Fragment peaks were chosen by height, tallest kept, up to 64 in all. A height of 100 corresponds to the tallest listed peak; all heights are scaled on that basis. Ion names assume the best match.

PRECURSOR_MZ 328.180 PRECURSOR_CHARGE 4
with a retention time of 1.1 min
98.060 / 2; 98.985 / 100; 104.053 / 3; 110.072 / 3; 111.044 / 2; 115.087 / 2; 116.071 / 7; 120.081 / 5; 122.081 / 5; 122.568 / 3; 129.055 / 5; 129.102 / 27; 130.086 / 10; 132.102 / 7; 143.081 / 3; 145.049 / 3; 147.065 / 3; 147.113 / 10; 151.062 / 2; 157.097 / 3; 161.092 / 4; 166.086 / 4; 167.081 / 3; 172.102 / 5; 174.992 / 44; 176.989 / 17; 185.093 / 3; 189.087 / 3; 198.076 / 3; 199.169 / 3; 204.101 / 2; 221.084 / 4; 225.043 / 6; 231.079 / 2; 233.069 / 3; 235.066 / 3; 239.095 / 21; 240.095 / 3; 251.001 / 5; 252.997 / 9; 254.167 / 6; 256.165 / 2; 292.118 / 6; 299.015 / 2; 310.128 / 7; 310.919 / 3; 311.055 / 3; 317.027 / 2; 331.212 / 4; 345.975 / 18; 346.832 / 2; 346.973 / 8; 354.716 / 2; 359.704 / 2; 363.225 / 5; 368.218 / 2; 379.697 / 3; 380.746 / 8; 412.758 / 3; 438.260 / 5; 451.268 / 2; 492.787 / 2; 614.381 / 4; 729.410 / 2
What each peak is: 104.05: M immonium, 129.10: y1-H2O+, 130.09: y1-NH3+, 147.11: y1+, 161.09: a2+, 189.09: b2+, 254.17: y6+++, 331.21: y5++, 380.75: y6++, 438.26: y7++
Possible peptides:
- STM[Oxidation]VDVRVMKK (prob. 90%)
Mods: oxidation on M3; Elemental formula: C54H100N16O17S2; Calculated monoisotopic mass: 1308.6894 Da; Intensity explained: 17%; Protein: Transcriptional regulator ATRX (ATRX, P46100); Protein positions: 1792-1802; Observed mass: 1308.691 Da; Stretches of unproven order: S1-T2, M3-V4, R7-K10

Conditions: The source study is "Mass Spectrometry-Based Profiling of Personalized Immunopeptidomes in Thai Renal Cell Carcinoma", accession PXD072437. The sample under study is from Homo sapiens. The sample: material: kidney tumour tissue; clinical group: renal cell carcinoma; extract: HLA class I immunopeptides (W6/32 immunoprecipitation); fraction: 1. The peptides were measured without protease digestion. The measurements were made on Q Exactive HF.